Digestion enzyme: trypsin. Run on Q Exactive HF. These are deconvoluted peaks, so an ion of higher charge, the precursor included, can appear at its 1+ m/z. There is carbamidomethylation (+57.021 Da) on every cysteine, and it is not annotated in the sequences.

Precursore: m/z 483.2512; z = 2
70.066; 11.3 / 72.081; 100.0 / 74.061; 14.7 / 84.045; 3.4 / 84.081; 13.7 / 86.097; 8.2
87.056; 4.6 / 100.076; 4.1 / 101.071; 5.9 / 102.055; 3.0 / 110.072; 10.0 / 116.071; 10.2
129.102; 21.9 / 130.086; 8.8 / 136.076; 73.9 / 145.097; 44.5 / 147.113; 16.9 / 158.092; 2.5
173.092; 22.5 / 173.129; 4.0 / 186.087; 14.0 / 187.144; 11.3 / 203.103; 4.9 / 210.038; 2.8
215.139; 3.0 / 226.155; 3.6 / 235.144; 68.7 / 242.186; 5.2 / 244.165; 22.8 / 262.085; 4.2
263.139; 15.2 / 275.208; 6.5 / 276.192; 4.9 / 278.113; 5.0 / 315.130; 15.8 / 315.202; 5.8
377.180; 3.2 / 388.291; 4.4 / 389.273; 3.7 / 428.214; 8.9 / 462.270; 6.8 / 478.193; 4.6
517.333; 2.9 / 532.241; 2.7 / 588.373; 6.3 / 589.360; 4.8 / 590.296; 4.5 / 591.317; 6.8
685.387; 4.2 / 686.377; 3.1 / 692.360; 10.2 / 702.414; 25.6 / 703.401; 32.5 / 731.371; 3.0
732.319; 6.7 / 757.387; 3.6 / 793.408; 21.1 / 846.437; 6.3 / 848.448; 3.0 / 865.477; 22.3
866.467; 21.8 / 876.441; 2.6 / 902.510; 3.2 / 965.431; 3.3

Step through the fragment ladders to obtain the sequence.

The precursor is at m/z 483.2512, its charge is 2+, and its neutral mass is 964.488 Da.

y ladder from the C-terminus, baseline water + proton = 19.018:
y1 147.113: +128.095 = K
y2 244.165: +97.052 = P
y3 315.202: +71.037 = A
y4 462.270: +147.068 = F
y5 591.317: +129.047 = E
y6 692.360: +101.043 = T
y7 793.408: +101.048 = T
From the final y ion to the full peptide (MH+): 172.09 = a gap that fits A + T (order open)

Together the steps give <172.09>TTEFAPK, with each open stretch written as its mass.

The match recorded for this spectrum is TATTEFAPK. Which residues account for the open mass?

- TA: calculated 172.085, observed 172.09
Its calculated mass is 964.487 Da, and the precursor gives 964.488.

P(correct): 99%
Fragment annotation: 147.113 y1; 244.165 y2; 315.202 y3; 462.270 y4; 591.317 y5; 692.360 y6; 793.408 y7; 173.092 b2; 129.102 y1-H2O; 130.086 y1-NH3; 226.155 y2-H2O; 846.437 y8-H2O; 74.061 a1; 145.097 a2; 70.066 imm. P; 84.045 imm. E-H2O; 84.081 imm. K-NH3; 102.055 imm. E